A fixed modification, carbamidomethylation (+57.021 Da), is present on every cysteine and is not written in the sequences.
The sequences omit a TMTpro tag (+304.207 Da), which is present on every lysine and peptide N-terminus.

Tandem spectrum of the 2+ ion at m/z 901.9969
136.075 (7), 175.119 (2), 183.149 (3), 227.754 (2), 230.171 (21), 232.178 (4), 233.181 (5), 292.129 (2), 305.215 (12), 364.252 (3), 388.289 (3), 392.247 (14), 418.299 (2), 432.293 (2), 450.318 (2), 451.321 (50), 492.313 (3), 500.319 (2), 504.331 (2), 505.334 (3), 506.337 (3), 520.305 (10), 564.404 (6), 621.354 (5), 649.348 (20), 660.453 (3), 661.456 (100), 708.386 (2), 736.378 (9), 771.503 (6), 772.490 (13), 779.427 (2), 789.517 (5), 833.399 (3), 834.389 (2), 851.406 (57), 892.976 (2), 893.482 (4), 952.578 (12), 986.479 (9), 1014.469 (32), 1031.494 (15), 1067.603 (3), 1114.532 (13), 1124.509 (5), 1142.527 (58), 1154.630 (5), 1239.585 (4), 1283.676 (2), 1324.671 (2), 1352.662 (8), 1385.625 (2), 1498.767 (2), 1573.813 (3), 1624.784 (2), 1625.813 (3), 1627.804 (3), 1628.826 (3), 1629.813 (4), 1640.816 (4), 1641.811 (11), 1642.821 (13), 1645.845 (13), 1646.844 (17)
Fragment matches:
451.321 y1
564.404 y2
661.456 y3
789.517 y4
952.578 y5
1067.603 y6
1154.630 y7
1283.676 y8
392.247 b1
520.305 b2
649.348 b3
736.378 b4
851.406 b5
1014.469 b6
1142.527 b7
1239.585 b8
1352.662 b9
771.503 y4-H2O
772.490 y4-NH3
833.399 b5-H2O
1124.509 b7-H2O
364.252 a1
492.313 a2
621.354 a3
708.386 a4
986.479 a6
1114.532 a7
1324.671 a9
893.482 parent-NH3²⁺
292.129 int. YQ
136.075 imm(Y)
305.215 whole tag
Top hit: SQESDYQPIK, high
Modifications: only the fixed ones
Elemental formula: C67[13C]14H129N15[15N]4O26
Matched intensity: 75%
Order taken from the database: none

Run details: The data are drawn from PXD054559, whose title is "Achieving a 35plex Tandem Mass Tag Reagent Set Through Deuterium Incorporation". The sample is from Homo sapiens. Experimental condition: material: cells. Digestion enzyme: trypsin. Ion dissociation was performed by HCD.